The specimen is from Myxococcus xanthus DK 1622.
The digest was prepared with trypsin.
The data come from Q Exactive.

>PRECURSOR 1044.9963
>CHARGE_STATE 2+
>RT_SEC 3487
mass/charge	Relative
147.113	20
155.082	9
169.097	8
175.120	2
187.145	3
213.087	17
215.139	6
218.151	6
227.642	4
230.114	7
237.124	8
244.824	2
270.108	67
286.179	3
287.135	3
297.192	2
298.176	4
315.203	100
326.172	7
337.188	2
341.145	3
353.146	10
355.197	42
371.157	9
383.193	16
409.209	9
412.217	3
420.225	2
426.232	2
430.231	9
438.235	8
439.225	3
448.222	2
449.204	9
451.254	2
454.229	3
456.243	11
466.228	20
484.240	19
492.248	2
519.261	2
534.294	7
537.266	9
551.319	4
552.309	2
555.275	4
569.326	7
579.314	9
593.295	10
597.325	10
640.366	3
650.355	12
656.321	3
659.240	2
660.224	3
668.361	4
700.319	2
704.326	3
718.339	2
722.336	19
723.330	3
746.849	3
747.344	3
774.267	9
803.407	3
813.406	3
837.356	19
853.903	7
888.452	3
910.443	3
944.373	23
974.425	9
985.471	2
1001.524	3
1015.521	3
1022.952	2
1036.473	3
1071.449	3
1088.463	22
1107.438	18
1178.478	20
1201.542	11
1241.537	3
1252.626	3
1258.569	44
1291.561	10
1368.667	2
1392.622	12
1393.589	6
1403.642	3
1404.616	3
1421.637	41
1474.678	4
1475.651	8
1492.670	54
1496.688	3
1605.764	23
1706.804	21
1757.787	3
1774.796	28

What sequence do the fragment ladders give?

With a charge of 2+, the precursor at m/z 1044.9963 amounts to 2087.978 Da as a neutral molecule.

y series | from C-terminus | start H2O + H+ (19.018):
y1 147.113: +128.095 = K
y2 218.151: +71.038 = A
y3 315.203: +97.052 = P
y4 430.231: +115.028 = D
y5 593.295: +163.064 = Y
y6 722.336: +129.041 = E
y7 837.356: +115.020 = possibly D
y8 974.425: +137.069 = H
y9 1088.463: +114.038 = N
y10 1201.542: +113.079 = L/I
y11 1258.569: +57.027 = G
y12 1421.637: +163.068 = Y
y13 1492.670: +71.033 = A
y14 1605.764: +113.094 = L/I
y15 1706.804: +101.040 = T
Taking the last y ion from MH+ leaves 382.18 = an unassigned stretch

b ions in order from the N-terminus, measured from a proton (1.007):
b2 155.082: +154.075 = a gap, perhaps G + P
b3 270.108: +115.026 = D
b4 383.193: +113.085 = L/I
b5 484.240: +101.047 = T
b6 597.325: +113.085 = L/I
b7 668.361: +71.036 = A
b9 888.452: +220.091 = a gap, perhaps G + Y
b10 1001.524: +113.072 = L/I
b12 1252.626: +251.102 = a gap, perhaps H + N
b14 1496.688: +244.062 = a gap, perhaps D + E
b16 1774.796: +278.108 = a gap, perhaps D + Y, or F + M
Mass difference, last b ion to MH+ minus H2O: 296.18 = an unassigned stretch

From these steps alone: (154.075 Da)DLTLAYGLNH(115.020 Da)EYDPAK. I and L are not distinguished.

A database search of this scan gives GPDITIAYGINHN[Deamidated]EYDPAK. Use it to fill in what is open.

The gap of 154.075 is GP, calculated 154.074.
The gap of 115.020 is N[Deamidated], calculated 115.027.
Whole peptide: calculated 2087.980 Da, measured 2087.978.

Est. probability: 99%
Assigned peaks: y1 147.113, b2 155.082, int. PA 169.097, int. IT-CO 187.145, int. PD 213.087, int. IT 215.139, y2 218.151, b3 270.108, int. TIA 286.179, y3-H2O 297.192, y3-NH3 298.176, y3 315.203, int. PDI 326.172, a4 355.197, b4 383.193, y4-H2O 412.217, y4 430.231, int. YGIN 448.222, a5 456.243, b5-H2O 466.228, b5 484.240, a6 569.326, b6-H2O 579.314, y5 593.295, b6 597.325, a7 640.366, b7-H2O 650.355, b7 668.361, y6-H2O 704.326, y6 722.336, y13²⁺ 746.849, y13²⁺ 13C 747.344, b8-H2O 813.406, y7 837.356, y15²⁺ 853.903, b9 888.452, y16²⁺ 910.443, y8 974.425, b10 1001.524, parent-NH3²⁺ 1036.473, y9-NH3 1071.449, y9 1088.463, y10 1201.542, y11-NH3 1241.537, b12 1252.626, y11 1258.569, y12-H2O 1403.642, y12-NH3 1404.616, y12 1421.637, y13-H2O 1474.678, y13-NH3 1475.651, y13 1492.670, b14 1496.688, y14 1605.764, y15 1706.804, b16-NH3 1757.787, b16 1774.796